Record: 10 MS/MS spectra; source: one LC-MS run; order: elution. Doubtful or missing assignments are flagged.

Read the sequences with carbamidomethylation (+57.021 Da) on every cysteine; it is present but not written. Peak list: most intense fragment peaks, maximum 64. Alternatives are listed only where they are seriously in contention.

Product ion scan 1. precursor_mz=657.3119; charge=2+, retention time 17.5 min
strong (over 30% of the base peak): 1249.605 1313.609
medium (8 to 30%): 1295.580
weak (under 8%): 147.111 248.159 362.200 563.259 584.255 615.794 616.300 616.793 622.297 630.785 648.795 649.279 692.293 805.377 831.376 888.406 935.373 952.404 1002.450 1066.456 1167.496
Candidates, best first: {"RDYQELM[Oxidation]NTK": 0.90}
Chemical formula: C54H88N16O20S
Precursor error: +0.8 ppm
Protein match: Keratin, type II cytoskeletal 1 (KRT1, P04264)
Position in protein: 463-472
Observed mass: 1312.609 Da
Peak annotations: 147.11 = y(1), 248.16 = y(2), 362.20 = y(3), 563.26 = b(4), 692.29 = b(5), 805.38 = b(6), 952.40 = b(7), 1066.46 = b(8), 1167.50 = b(9), 584.26 = b(9)++, 935.37 = b(7)-NH3, 1002.45 = b(8)-CH4SO, 648.80 = prec-NH3++, 1313.61 = prec

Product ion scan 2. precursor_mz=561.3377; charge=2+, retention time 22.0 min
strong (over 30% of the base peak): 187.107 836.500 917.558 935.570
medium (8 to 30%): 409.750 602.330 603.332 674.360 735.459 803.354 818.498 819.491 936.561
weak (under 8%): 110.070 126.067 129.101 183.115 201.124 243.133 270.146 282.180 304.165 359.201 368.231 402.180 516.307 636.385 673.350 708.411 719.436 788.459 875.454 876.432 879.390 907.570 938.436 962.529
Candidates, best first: {"KVTHAVVTVPA": 0.70}
Observed mass: 1120.661 Da
Peak annotations: 187.11 = y(2), 636.39 = b(6), 735.46 = b(7), 368.23 = b(7)++, 836.50 = b(8), 935.57 = b(9), 818.50 = b(8)-H2O, 409.75 = b(8)-H2O++, 917.56 = b(9)-H2O, 907.57 = a(9), 183.12 = int VT-H2O, 201.12 = int VT, 110.07 = immonium H

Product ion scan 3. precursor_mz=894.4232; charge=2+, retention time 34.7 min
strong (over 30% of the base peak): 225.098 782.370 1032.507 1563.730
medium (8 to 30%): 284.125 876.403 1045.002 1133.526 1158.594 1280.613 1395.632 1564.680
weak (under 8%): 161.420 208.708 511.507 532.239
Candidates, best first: {"SHPADFTPVCTTELGR": 0.90}
Chemical formula: C76H118N22O26S
Precursor error: +0.6 ppm
Observed mass: 1786.832 Da
Peak annotations: 1032.51 = y(9), 1280.61 = y(11), 1395.63 = y(12), 1563.73 = y(14), 782.37 = y(14)++, 225.10 = b(2)

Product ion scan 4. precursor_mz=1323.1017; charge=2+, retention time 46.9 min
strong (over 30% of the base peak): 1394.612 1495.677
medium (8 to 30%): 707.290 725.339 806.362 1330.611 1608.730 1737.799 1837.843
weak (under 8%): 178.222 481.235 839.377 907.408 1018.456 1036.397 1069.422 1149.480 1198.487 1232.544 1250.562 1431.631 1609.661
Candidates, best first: {"EVYEGEVTELTPVETENPM[Oxidation]GGYGK at M+1": 0.85}
Chemical formula: C114H174N26O44S
Protein match: RuvB-like helicase 1 (pont, Q9VH07)
Position in protein: 129-152
Observed mass: 2644.189 Da (M+1 peak)
Peak annotations: 481.24 = y(5), 725.34 = y(7), 839.38 = y(8), 1198.49 = y(11), 1394.61 = y(13), 1495.68 = y(14), 1608.73 = y(15), 1737.80 = y(16), 707.29 = b(6), 806.36 = b(7), 907.41 = b(8), 1250.56 = b(11), 1018.46 = b(9)-H2O, 1232.54 = b(11)-H2O

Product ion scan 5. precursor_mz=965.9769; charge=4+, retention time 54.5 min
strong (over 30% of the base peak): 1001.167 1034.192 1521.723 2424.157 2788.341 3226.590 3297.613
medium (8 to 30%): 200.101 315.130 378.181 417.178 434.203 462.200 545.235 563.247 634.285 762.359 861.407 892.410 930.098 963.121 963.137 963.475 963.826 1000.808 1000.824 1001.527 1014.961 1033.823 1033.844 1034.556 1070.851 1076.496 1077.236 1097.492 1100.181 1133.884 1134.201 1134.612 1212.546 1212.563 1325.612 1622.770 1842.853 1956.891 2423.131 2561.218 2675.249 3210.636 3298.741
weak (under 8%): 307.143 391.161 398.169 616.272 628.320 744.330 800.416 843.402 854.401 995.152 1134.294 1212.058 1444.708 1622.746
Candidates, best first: {"GAADFTAQVIVLNHPGQIAN[Deamidated]GYTPVLDCHTAHIACK": 0.95}
Chemical formula: C169H262N48O52S2
Precursor error: +0.3 ppm
Observed mass: 3859.878 Da
Peak annotations: 307.14 = y(2), 378.18 = y(3), 628.32 = y(5), 800.42 = y(7), 1097.49 = y(9), 1212.55 = y(10), 1325.61 = y(11), 1521.72 = y(13), 1622.77 = y(14), 1842.85 = y(16), 1014.96 = y(18)++, 2424.16 = y(22), 1212.56 = y(22)++, 2561.22 = y(23), 854.40 = y(23)+++, 2675.25 = y(24), 892.41 = y(24)+++, 2788.34 = y(25), 930.10 = y(25)+++, 963.14 = y(26)+++, 1000.82 = y(27)+++, 1033.84 = y(28)+++, 1133.88 = y(31)+++, 200.10 = b(3), 315.13 = b(4), 462.20 = b(5), 563.25 = b(6), 634.29 = b(7), 861.41 = b(9), 3210.64 = y(29)-NH3, 545.24 = b(6)-H2O, 616.27 = b(7)-H2O, 744.33 = b(8)-H2O, 843.40 = b(9)-H2O, 434.20 = a(5), 963.48 = y(26)+++ M+1, 1001.17 = y(27)+++ M+1

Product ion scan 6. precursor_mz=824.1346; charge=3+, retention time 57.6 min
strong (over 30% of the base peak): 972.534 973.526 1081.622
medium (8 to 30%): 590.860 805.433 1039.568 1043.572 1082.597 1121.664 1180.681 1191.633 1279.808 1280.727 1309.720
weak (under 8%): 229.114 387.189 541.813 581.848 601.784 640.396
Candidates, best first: {"VETGVLKPGTVVVFAPAN[Deamidated]ITTEVK": 0.75}
Observed mass: 2469.382 Da
Peak annotations: 805.43 = y(7), 973.53 = y(9), 1191.63 = y(11), 229.11 = b(2), 387.19 = b(4), 1081.62 = b(11), 1180.68 = b(12), 590.86 = b(12)++, 640.40 = b(13)++, 581.85 = b(12)-H2O++, 1039.57 = b(21)-H2O++

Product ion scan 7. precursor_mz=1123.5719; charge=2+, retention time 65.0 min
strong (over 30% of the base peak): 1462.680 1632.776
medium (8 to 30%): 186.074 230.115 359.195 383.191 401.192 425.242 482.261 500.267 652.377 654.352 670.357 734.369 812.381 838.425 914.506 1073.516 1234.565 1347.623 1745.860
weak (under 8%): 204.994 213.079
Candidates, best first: {"ELGTVIGIDLGTTYSCVGVYK at M+1": 0.90}
Chemical formula: C100H161N23O33S
Protein match: Endoplasmic reticulum chaperone BiP (Hsc70-3, P29844)
Position in protein: 27-47
Observed mass: 2245.129 Da (M+1 peak)
Peak annotations: 812.38 = y(7), 1234.57 = y(11), 1462.68 = y(13), 1632.78 = y(15), 1745.86 = y(16), 500.27 = b(5), 383.19 = b(4)-H2O, 482.26 = b(5)-H2O

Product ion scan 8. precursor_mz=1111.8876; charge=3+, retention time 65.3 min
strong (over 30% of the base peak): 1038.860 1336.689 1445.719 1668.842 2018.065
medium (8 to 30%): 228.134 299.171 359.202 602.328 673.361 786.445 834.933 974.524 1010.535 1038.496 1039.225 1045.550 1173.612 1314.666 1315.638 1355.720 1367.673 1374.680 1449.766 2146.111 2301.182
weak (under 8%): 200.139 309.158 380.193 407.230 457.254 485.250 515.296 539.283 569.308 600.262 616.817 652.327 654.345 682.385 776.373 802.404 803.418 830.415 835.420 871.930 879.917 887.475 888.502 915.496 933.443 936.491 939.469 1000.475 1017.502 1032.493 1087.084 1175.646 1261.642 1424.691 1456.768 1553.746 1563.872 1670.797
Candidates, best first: {"GYPPNAPYN[Deamidated]AIHVGAAAPDTPTELINQLASGGR": 0.45, "GYPPN[Deamidated]APYNAIHVGAAAPDTPTELINQLASGGR": 0.10}
Observed mass: 3332.641 Da
Peak annotations, taking the likeliest candidate: 802.40 = y(8), 915.50 = y(9), 1355.72 = y(13), 1456.77 = y(14), 1668.84 = y(16), 834.93 = y(16)++, 1367.67 = y(27)++, 1038.50 = b(21)++, 1010.54 = y(21)-H2O++, 1314.67 = b(26)-H2O++

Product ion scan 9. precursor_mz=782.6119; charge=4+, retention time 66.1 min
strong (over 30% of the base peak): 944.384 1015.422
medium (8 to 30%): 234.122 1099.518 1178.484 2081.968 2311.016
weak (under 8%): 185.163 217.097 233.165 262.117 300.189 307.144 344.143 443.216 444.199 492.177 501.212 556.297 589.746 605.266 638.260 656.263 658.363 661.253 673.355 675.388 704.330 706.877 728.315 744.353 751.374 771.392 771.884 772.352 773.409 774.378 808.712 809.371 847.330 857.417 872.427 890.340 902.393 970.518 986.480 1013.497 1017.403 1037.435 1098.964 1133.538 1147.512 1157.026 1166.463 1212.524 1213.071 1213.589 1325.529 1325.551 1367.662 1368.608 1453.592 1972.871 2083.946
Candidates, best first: {"NFDDLVINN[Deamidated]GKDTLIEFYAPWCGHCK": 0.75, "NFDDLVIN[Deamidated]NGKDTLIEFYAPWCGHCK": 0.15}
Observed mass: 3126.418 Da
Peak annotations, taking the likeliest candidate: 307.14 = y(2), 444.20 = y(3), 661.25 = y(5), 847.33 = y(6), 944.38 = y(7), 1015.42 = y(8), 1178.48 = y(9), 589.75 = y(9)++, 1325.55 = y(10), 2081.97 = y(17), 2311.02 = y(19), 808.71 = y(20)+++, 262.12 = b(2), 492.18 = b(4), 605.27 = b(5), 704.33 = b(6), 1147.51 = y(19)-NH3++, 1213.59 = b(11)-H2O, 771.88 = b(14)-H2O++, 772.35 = b(14)-NH3++, 234.12 = a(2), 344.14 = int DDL, 443.22 = int DDLV

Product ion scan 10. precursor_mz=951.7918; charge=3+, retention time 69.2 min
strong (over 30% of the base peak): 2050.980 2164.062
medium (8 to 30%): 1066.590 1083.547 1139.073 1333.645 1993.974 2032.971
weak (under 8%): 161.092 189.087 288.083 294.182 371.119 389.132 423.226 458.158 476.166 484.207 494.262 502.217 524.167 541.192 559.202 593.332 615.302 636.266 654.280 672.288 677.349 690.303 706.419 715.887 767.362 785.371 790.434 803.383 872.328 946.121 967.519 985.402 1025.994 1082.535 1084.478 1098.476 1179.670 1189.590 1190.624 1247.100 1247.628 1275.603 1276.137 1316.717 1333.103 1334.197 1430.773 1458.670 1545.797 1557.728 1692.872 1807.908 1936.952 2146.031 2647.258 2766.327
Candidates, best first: {"STN[Deamidated]GDTLLGGEDFDNHIVNFLVAEFK": 0.90}
Chemical formula: C127H189N31O44
Precursor error: +1.1 ppm
Protein match: Heat shock 70 kDa protein cognate 5 (Hsc70-5, P29845)
Position in protein: 266-291
Observed mass: 2852.354 Da
Peak annotations: 294.18 = y(2), 423.23 = y(3), 494.26 = y(4), 593.33 = y(5), 706.42 = y(6), 967.52 = y(8), 1066.59 = y(9), 1179.67 = y(10), 1316.72 = y(11), 1430.77 = y(12), 715.89 = y(12)++, 1545.80 = y(13), 1692.87 = y(14), 1807.91 = y(15), 1936.95 = y(16), 1993.97 = y(17), 2050.98 = y(18), 1025.99 = y(18)++, 2164.06 = y(19), 1082.54 = y(19)++, 1139.07 = y(20)++, 1189.59 = y(21)++, 1247.10 = y(22)++, 2766.33 = y(25), 189.09 = b(2), 476.17 = b(5), 690.30 = b(7), 803.38 = b(8), 2032.97 = y(18)-H2O, 2146.03 = y(19)-H2O, 2647.26 = y(24)-H2O, 458.16 = b(5)-H2O, 559.20 = b(6)-H2O, 672.29 = b(7)-H2O, 785.37 = b(8)-H2O, 161.09 = a(2), 946.12 = prec-NH3+++, 288.08 = int N[Deamidated]GD, 389.13 = int TN[Deamidated]GD

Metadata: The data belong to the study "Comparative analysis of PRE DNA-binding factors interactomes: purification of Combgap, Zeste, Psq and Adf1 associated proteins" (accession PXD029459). The sample originates from Drosophila melanogaster. Affinity purification coupled to mass spectrometry was used to identify proteins associated with four Polycomb Response Element DNA-binding factors (Combgap, Psq, Zeste and Adf1) in Drosophila. Nuclear extracts from S2 cells were immunoprecipitated with polyclonal antibodies against each factor or with non-immune rabbit IgG as a control, each in triplicate. Experimental condition: strain: S2 cells; material: nuclear extract; extract: immunoprecipitation eluate. Peptides were produced with trypsin as the protease. Spectra were acquired on Orbitrap Fusion Lumos.